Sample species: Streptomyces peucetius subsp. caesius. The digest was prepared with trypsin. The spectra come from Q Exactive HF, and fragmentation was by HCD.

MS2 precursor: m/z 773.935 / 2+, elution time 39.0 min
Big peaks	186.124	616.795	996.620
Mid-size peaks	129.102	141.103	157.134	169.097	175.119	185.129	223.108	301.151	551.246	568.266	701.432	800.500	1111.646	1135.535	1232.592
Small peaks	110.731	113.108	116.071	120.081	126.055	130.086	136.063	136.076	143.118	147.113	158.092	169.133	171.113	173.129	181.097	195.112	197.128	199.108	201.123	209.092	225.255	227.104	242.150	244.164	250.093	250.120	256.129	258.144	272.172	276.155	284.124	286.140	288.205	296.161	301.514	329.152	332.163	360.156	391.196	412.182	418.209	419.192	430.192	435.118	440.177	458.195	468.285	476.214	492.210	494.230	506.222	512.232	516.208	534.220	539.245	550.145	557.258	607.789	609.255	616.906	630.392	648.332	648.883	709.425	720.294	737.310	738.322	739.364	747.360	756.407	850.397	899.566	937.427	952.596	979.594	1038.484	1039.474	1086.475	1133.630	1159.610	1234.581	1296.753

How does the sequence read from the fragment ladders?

The neutral mass calculated from the precursor m/z 773.935 and charge 2+ is 1545.855 Da.

y series, read from the C-terminus, beginning at water plus a proton (19.018):
y1 175.119: +156.101 = R
y2 288.205: +113.086 = L/I
y? 630.392: +342.187 = possibly R + W
y? 701.432: +71.040 = A
y? 800.500: +99.068 = V
y? 899.566: +99.066 = V
y? 996.620: +97.054 = P
y? 1111.646: +115.026 = D
y? 1296.753: +185.107 = K(+57.02)
Intact peptide (MH+) less the final y ion: 250.11 = possibly S + Y

The b series goes from the N-terminus, and its starting value is a proton (1.007):
b? 551.246: +550.239 = an unread stretch
b? 747.360: +196.114 = possibly P + V

From these steps alone: {250.11}K(cam)DPVVA{342.187}LR. I and L are not distinguished.

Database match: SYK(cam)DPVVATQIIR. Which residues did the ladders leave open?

SY weighs 250.095, for the gap of 250.11.
TQI weighs 342.190, for the gap of 342.187.
The peptide's calculated mass is 1545.851 Da.

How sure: fairly confident, 85%
Matched peaks:
ion	m/z
imm Y	136.076
y1-NH3	158.092
y1	175.119
a2	223.108
y2	288.205
internal-ATQ	301.151
b3-H2O	418.209
b3-NH3	419.192
internal-PVVAT	468.285
b4-NH3	534.220
b4	551.246
y5	630.392
y11²⁺	648.883
y6	701.432
b6	747.360
y7	800.500
y8	899.566
y9-NH3	979.594
y9	996.620
y10	1111.646
y11	1296.753